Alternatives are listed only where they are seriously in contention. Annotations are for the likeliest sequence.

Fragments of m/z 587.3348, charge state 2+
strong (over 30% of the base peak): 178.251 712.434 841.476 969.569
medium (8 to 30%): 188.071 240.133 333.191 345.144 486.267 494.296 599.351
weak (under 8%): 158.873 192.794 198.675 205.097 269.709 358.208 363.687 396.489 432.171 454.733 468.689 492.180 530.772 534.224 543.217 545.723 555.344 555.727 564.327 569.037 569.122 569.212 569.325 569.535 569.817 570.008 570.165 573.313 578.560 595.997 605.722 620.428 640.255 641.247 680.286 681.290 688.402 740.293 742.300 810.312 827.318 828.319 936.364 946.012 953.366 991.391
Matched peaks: y1 +W (205.097), y2 +K (333.191), y5 +LLE (688.402), b4 (486.267), b5 +L (599.351), b6 +L (712.434), b7 +E (841.476), b8 +K (969.569)
Sequences that fit:
1) RSLELLEKW (high)
Mods: none; Formula: C54H88N14O15; Error: -0.3 ppm; Backbone bonds with an ion: 5 of 8; Species: Homo sapiens; Measured neutral mass: 1172.655 Da; Stretches of unproven order: R1-E4
Probable co-eluting peptide: SSEQTFM[Oxidation]YY [z=2] - y2 (345.144), b4 (432.171), y3 (492.180), b6 (680.286), y5 (740.293), b7 (827.318)

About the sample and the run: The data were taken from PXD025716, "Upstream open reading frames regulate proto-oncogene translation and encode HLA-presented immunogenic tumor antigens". The analysed material came from Homo sapiens. Recorded for this sample: material: CD34-enriched hematopoietic progenitor cells from mobilized blood; clinical group: benign (no hematological malignancy); extract: HLA class I peptides (W6/32 immunoaffinity); method: nano-LC-MS/MS, Orbitrap Fusion Lumos, CID, positive. Protease: none. Fragmentation was carried out by CID.